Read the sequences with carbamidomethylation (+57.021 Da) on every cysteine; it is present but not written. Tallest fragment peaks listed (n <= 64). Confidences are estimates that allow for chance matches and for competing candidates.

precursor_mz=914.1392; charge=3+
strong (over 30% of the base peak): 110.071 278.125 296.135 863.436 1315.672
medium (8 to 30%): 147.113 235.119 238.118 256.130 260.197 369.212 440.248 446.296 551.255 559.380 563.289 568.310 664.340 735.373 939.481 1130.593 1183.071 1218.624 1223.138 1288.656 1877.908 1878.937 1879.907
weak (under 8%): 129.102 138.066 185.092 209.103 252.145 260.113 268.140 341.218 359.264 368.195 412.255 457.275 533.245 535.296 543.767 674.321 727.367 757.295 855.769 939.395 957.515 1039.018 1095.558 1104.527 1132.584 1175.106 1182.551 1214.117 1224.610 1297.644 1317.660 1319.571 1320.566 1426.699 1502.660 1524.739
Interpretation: SAHPSALAQPSGLAHPSSSGPEDLSVIK
Match confidence: 99%
Molecular formula: C118H190N34O41 | Mass error: +4.7 ppm | Share of listed intensity explained: 80% | Protein: Choline/ethanolamine transporter FLVCR2 (FLVCR2, Q9UPI3) | Location: 52-79 | Protein's organism: Homo sapiens | Neutral mass: 2739.396 Da | Residues the ladder does not order: S1-H3, P4-A6, P10-G12, L13-A14, G20-D23
Fragment annotation: b3 296.135, immonium H 110.071, y13 1315.672, b3-H2O 278.125, b9 863.436, y2 260.197, y25++ 1223.138, int. PSALAQ 568.310, b14 1288.656, y1 147.113, b7 664.340, y19++ 939.481, int. HP 235.119, int. PSA 256.130, y4 446.296, y12 1218.624, b25-NH3++ 1183.071, y5 559.380, int. PSALA 440.248, b8 735.373, int. PSGLAH 563.289, b6 551.255, int. PSA-H2O 238.118, int. PSAL 369.212, b27++ 1297.644, y21++ 1039.018, y1-H2O 129.102, b12 1104.527, int. PS 185.092, y22++ 1095.558, b12-H2O++ 543.767, b25-H2O++ 1182.551, b6-H2O 533.245, y9 957.515, y3 359.264, y25-H2O++ 1214.117, a3 268.140, b8++ 368.195, int. AH 209.103

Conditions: Sample source (organism): Homo sapiens. The data were collected using HCD fragmentation.